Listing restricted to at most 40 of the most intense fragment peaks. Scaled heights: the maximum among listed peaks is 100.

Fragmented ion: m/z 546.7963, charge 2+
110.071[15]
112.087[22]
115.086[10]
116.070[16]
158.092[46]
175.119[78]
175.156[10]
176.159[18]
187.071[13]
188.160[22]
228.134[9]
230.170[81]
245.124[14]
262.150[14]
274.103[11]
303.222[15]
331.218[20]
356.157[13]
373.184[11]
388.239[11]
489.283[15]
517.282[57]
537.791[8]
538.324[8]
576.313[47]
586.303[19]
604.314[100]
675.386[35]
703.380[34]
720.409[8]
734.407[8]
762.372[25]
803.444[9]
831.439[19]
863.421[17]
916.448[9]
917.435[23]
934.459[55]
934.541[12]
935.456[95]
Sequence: [TMT6plex]-TGESVQSR
Confidence: firm
PTMs: a TMT 6/10/11-plex tag on the N-terminus
Chemical formula: C41[13C]4H78N13[15N]O17
Theoretical neutral mass: 1091.5774 Da
Mass error: +0.6 ppm
Intensity explained: 68%
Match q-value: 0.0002
From protein: F-box only protein 38 (FBXO38, Q6PIJ6)
Protein's organism: Homo sapiens
Order not fixed by the main ion series: none
Annotation: 112.087 is R-NH3 immonium, 158.092 is y1-NH3, 175.119 is y1, 187.071 is int(GE), 228.134 is int(VQ), 230.170 is whole tag, 245.124 is y2-NH3, 262.150 is y2, 274.103 is int(GES), 303.222 is a1, 331.218 is b1, 373.184 is y3-NH3, 388.239 is b2, 489.283 is y4, 517.282 is b3, 537.791 is prec-H2O 2+, 576.313 is y5, 586.303 is b4-H2O, 604.314 is b4, 675.386 is a5, 703.380 is b5, 762.372 is y7, 803.444 is a6, 831.439 is b6

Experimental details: The sample derives from Homo sapiens. Experimental condition: strain: KKU-213; material: biliary tract cancer cells; extract: whole proteome. The digestion used trypsin. Acquisition was done on Q Exactive.